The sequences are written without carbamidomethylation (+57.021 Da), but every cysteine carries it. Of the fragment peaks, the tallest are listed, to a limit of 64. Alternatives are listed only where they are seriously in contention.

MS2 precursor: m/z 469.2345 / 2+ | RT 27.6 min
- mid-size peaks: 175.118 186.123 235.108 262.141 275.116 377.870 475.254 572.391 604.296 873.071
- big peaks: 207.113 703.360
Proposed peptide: AYVENVDK (99%)
Calculated mass: 936.4553 Da; Precursor error: -0.9 ppm; Explained intensity: 71%; Organism: Aquifex aeolicus; Observed mass: 936.454 Da; Order taken from the database: A1-Y2, N5-V6, D7-K8
Annotation:
262.141 → y2
475.254 → y4
604.296 → y5
703.360 → y6
235.108 → b2
207.113 → a2

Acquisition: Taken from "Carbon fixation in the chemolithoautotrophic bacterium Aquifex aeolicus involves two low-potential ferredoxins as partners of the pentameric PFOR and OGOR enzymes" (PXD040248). organism=Aquifex aeolicus. Cells lysed, total soluble and membrane proteins solubilised in 5% SDS, trypsin digested on S-Trap micro columns; nano-LC C18 (EASY-spray) on Q Exactive Plus, top-10 data-dependent acquisition, Proteome Discoverer/Sequest search. Conditions of this sample: strain: VF5; material: cells; medium: SME mineral medium with H2/CO2 and thiosulfate; time: late exponential phase; extract: soluble fraction. Protease for the digest: trypsin. The fragments were produced by HCD.